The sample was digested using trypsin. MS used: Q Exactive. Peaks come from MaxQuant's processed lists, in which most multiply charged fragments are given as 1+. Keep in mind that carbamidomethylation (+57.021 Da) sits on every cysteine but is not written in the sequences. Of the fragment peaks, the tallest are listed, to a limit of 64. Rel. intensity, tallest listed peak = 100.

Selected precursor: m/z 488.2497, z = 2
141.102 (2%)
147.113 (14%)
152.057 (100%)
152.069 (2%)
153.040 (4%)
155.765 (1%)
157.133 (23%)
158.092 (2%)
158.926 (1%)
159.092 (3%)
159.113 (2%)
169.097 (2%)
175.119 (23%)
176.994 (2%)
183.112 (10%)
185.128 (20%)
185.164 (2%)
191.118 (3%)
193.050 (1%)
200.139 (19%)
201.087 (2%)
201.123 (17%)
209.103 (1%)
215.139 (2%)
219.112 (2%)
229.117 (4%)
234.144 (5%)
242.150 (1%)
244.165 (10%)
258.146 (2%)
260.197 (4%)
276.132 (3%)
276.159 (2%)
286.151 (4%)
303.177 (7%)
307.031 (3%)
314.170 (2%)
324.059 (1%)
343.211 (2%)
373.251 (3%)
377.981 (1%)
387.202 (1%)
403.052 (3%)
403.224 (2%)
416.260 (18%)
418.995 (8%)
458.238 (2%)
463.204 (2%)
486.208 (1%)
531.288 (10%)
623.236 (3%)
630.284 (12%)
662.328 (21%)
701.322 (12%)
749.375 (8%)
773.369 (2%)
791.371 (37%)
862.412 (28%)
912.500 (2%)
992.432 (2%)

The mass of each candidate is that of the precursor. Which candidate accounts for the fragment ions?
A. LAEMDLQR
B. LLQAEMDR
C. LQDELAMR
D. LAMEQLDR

Answer: A
Matched b and y ions stand at 9 for A, 2 for B, 3 for C and 6 for D.

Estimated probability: 99%
Peak identities:
mz,ion
157.13,a2
158.09,y1-NH3
175.12,y1
185.13,b2
201.09,int(AE)
201.12,int(DL-CO)
229.12,int(DL)
242.15,int(LQ)
286.15,y2-NH3
303.18,y2
314.17,b3
416.26,y3
531.29,y4
662.33,y5
791.37,y6
862.41,y7